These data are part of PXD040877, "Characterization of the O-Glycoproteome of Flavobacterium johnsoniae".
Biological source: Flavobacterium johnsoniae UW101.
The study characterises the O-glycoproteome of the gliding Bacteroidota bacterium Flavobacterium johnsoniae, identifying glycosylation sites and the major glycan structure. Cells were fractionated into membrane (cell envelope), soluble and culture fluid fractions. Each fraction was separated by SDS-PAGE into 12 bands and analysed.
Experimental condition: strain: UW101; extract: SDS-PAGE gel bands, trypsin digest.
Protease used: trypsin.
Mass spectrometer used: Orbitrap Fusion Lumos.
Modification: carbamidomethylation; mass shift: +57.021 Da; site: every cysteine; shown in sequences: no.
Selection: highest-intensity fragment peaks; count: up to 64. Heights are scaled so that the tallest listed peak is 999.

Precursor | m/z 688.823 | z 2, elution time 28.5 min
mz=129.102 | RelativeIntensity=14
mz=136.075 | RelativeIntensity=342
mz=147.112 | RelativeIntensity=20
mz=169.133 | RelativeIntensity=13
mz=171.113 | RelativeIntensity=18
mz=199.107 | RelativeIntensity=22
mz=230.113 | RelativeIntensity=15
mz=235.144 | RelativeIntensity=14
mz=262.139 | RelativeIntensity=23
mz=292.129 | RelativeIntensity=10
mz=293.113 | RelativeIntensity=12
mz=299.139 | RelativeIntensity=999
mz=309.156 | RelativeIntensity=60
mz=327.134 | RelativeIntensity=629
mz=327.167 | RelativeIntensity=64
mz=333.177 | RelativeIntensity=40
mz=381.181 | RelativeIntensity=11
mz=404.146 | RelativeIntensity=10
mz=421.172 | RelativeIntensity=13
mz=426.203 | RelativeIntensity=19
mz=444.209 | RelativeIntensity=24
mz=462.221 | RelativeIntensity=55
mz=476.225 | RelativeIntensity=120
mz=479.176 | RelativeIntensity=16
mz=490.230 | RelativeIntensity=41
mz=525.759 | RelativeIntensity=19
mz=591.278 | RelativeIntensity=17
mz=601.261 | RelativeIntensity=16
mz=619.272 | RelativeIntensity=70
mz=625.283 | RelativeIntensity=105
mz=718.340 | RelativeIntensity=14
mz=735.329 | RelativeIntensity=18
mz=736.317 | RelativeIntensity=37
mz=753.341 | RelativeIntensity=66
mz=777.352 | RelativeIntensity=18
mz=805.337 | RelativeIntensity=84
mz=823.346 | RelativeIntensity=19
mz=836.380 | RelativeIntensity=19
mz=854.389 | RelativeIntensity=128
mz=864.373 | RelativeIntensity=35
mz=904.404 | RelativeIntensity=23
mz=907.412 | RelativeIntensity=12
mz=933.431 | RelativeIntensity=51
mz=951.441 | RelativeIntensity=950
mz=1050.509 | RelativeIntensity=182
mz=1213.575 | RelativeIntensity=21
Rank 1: YYVPTQYEADK
Reliability: near certain
Other candidates: none found
Mods: none | Chemical formula: C64H89N13O21 | Backbone bonds with an ion: 10 of 10 | Protein: Uncharacterized protein (Fjoh_2059, A5FI83) | Residues: 1345-1355 | Residues the ladder does not order: none
Fragment annotation:
m/z 147.112: y1
m/z 262.139: y2
m/z 333.177: y3
m/z 462.221: y4
m/z 625.283: y5
m/z 753.341: y6
m/z 854.389: y7
m/z 951.441: y8
m/z 476.225: y8++
m/z 1050.509: y9
m/z 525.759: y9++
m/z 1213.575: y10
m/z 327.134: b2
m/z 426.203: b3
m/z 129.102: y1-H2O
m/z 444.209: y4-H2O
m/z 736.317: y6-NH3
m/z 836.380: y7-H2O
m/z 933.431: y8-H2O
m/z 735.329: b6-NH3
m/z 299.139: a2
m/z 171.113: internal PT-CO
m/z 199.107: internal PT
m/z 230.113: internal TQ
m/z 292.129: internal QY
m/z 293.113: internal YE
m/z 309.156: internal PTQ-H2O
m/z 327.167: internal PTQ
m/z 421.172: internal QYE
m/z 479.176: internal YEAD
m/z 490.230: internal PTQY
m/z 619.272: internal PTQYE
m/z 136.075: imm Y